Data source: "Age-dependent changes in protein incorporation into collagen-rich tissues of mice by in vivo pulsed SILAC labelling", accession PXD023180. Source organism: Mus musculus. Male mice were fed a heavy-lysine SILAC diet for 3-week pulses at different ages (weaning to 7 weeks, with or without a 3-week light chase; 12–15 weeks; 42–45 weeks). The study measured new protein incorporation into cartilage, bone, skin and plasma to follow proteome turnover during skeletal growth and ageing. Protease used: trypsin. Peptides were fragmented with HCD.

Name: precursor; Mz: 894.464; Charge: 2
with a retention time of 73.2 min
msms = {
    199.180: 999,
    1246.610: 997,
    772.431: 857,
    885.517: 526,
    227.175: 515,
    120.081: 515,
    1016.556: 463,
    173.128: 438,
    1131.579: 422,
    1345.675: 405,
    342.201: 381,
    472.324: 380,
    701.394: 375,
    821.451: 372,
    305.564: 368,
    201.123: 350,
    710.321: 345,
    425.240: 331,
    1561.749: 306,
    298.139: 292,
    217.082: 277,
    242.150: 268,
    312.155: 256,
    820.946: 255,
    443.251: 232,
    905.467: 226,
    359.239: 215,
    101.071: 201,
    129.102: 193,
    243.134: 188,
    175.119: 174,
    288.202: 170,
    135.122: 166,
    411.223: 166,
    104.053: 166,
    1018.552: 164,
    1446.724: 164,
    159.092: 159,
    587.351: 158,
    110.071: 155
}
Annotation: 104.05 is immonium M; 173.13 is int(TV-CO); 199.18 is a(2); 201.12 is int(TV); 217.08 is int(DT); 227.18 is b(2); 288.20 is y(2); 342.20 is b(3); 359.24 is y(3); 425.24 is b(4)-H2O; 443.25 is b(4); 472.32 is y(4); 587.35 is y(5); 701.39 is y(6); 772.43 is y(7); 885.52 is y(8); 1016.56 is y(9); 1131.58 is y(10); 1246.61 is y(11); 1345.68 is y(12); 1446.72 is y(13); 1561.75 is y(14)
Candidate: LLDTVDDMLANDIARL
Match confidence: 99%
PTMs: none
Chemical formula: C76H130N20O27S
Theoretical neutral mass: 1786.9135 Da
Explained intensity: 67%
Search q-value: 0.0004
Protein: EH domain-containing protein 1 (Ehd1, Q9WVK4)
Taxon: Mus musculus
Precursor neutral mass: 1786.913 Da
Order taken from the database: R15-L16